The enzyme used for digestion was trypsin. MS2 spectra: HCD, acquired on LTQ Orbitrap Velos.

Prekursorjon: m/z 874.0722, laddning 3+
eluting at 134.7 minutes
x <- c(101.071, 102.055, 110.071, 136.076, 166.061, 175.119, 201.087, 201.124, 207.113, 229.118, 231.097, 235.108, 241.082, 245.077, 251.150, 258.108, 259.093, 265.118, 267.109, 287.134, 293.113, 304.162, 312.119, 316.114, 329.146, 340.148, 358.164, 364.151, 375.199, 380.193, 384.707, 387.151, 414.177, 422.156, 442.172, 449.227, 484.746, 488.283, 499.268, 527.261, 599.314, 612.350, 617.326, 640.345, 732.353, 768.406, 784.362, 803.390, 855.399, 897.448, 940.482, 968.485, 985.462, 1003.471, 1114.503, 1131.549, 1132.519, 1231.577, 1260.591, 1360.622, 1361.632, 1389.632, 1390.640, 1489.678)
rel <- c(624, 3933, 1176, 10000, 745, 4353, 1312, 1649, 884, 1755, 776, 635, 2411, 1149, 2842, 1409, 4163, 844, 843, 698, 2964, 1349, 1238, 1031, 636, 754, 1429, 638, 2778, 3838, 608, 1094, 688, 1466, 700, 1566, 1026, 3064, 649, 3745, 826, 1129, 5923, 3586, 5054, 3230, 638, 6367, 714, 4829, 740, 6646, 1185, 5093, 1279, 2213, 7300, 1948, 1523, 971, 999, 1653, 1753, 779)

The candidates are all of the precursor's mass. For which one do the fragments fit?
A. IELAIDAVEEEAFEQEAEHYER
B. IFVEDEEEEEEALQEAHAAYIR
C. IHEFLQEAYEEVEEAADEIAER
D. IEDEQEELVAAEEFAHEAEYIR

IHEFLQEAYEEVEEAADEIAER, candidate C. The b and y ion matches total 2 for A, 1 for B, 25 for C and 3 for D.

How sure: 99%
Identified fragments: 175.12 = y1 | 304.16 = y2 | 375.20 = y3 | 488.28 = y4 | 617.33 = y5 | 732.35 = y6 | 803.39 = y7 | 1003.47 = y9 | 1132.52 = y10 | 1231.58 = y11 | 1360.62 = y12 | 1489.68 = y13 | 251.15 = b2 | 380.19 = b3 | 527.26 = b4 | 640.35 = b5 | 768.41 = b6 | 384.71 = b6++ | 897.45 = b7 | 449.23 = b7++ | 968.49 = b8 | 484.75 = b8++ | 1131.55 = b9 | 1260.59 = b10 | 1389.63 = b11 | 287.13 = y2-NH3 | 599.31 = y5-H2O | 358.16 = y6-NH3++ | 985.46 = y9-H2O | 499.27 = a4 | 612.35 = a5 | 1361.63 = a11 | 201.09 = internal-EA | 201.12 = internal-EV-CO | 207.11 = internal-AY-CO | 229.12 = internal-EV | 231.10 = internal-EE-CO | 235.11 = internal-AY | 241.08 = internal-EE-H2O | 245.08 = internal-DE | 258.11 = internal-QE | 259.09 = internal-EE | 265.12 = internal-YE-CO | 267.11 = internal-HE | 293.11 = internal-YE | 316.11 = internal-ADE | 329.15 = internal-QEA | 364.15 = internal-EAY | 387.15 = internal-EAAD | 414.18 = internal-HEF | 422.16 = internal-YEE | 101.07 = imm Q | 102.06 = imm E | 110.07 = imm H | 136.08 = imm Y | 1390.64 = b11 isotope